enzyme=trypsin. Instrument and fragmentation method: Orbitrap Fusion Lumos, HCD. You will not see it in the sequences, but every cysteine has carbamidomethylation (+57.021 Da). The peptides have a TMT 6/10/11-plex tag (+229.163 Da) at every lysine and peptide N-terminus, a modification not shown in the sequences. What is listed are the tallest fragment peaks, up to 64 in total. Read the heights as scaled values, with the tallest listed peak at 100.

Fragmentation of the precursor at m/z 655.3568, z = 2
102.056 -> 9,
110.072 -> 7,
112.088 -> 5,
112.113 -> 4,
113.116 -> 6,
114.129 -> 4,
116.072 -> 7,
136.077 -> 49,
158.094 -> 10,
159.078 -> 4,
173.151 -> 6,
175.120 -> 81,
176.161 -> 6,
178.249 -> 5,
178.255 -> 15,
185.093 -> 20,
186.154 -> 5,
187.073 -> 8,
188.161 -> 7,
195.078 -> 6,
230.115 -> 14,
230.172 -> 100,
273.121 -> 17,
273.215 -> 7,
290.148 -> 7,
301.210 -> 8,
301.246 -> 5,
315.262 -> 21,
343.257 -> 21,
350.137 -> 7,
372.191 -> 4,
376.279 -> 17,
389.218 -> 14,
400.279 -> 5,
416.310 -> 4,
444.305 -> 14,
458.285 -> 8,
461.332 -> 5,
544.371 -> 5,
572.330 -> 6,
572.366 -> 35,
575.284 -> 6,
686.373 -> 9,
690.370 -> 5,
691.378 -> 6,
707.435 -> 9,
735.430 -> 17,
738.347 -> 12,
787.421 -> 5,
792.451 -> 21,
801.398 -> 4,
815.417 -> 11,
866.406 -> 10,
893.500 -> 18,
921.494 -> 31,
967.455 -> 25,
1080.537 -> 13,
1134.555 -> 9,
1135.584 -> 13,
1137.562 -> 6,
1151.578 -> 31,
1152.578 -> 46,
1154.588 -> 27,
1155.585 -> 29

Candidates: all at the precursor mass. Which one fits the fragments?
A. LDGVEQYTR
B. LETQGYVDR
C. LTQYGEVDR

Result: C, LTQYGEVDR. Matched b and y ions by option: 5 for A, 7 for B and 14 for C.

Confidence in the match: secure, 99%
Fragment ions:
m/z 102.056: Imm-E
m/z 112.088: Imm-R-NH3
m/z 136.077: Imm-Y
m/z 158.094: y_1-NH3
m/z 159.078: int GE-CO
m/z 175.120: y_1
m/z 187.073: int GE
m/z 230.115: int TQ
m/z 230.172: intact tag
m/z 273.121: y_2-NH3
m/z 290.148: y_2
m/z 315.262: a_1
m/z 343.257: b_1
m/z 350.137: int YGE
m/z 372.191: y_3-NH3
m/z 389.218: y_3
m/z 416.310: a_2
m/z 444.305: b_2
m/z 544.371: a_3
m/z 572.366: b_3
m/z 575.284: y_5
m/z 707.435: a_4
m/z 735.430: b_4
m/z 738.347: y_6
m/z 792.451: b_5
m/z 866.406: y_7
m/z 893.500: a_6
m/z 921.494: b_6
m/z 967.455: y_8
m/z 1135.584: b_8